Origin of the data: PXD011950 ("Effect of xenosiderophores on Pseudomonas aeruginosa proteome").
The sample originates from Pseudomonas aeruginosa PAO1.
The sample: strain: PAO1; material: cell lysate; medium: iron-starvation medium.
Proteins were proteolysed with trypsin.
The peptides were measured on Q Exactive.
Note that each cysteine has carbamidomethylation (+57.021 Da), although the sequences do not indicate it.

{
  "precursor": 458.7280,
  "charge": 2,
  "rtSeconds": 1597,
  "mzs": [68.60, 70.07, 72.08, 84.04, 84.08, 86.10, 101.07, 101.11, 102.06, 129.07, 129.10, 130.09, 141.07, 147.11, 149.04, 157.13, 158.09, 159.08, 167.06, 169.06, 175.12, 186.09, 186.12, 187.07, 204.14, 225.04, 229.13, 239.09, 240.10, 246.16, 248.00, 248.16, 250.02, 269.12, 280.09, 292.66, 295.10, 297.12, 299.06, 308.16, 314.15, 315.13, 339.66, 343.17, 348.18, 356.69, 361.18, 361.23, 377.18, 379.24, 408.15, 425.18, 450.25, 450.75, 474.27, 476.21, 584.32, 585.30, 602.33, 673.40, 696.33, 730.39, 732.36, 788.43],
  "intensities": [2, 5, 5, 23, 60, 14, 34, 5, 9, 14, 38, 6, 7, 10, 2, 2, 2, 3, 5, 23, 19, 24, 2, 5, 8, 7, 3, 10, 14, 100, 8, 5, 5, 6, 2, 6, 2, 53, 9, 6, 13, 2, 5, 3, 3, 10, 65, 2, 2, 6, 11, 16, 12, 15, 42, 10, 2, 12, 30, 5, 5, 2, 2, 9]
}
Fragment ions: y1+ (175.12) | y2+ (246.16) | y3+ (361.18) | y4+ (474.27) | y5+ (602.33) | y6+ (730.39) | b2+ (187.07) | b3+ (315.13) | y1-NH3+ (158.09) | y2-NH3+ (229.13) | y3-H2O+ (343.17) | y5-H2O+ (584.32) | y5-NH3+ (585.30) | y5-H2O++ (292.66) | y6-H2O++ (356.69) | b2-H2O+ (169.06) | b3-H2O+ (297.12) | b4-H2O+ (425.18) | a1+ (102.06) | a2+ (159.08) | int GQ (186.09) | int GQQ (314.15) | Imm-E-H2O (84.04) | Imm-L/I (86.10) | Imm-Q (101.07)
Putative IDs:
  EGQQLDAR [confident, 99%]
Molecular formula: C36H61N13O15
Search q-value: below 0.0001
Protein's organism: Pseudomonas aeruginosa
Observed mass: 915.441 Da
Residues the ladder does not order: E1-G2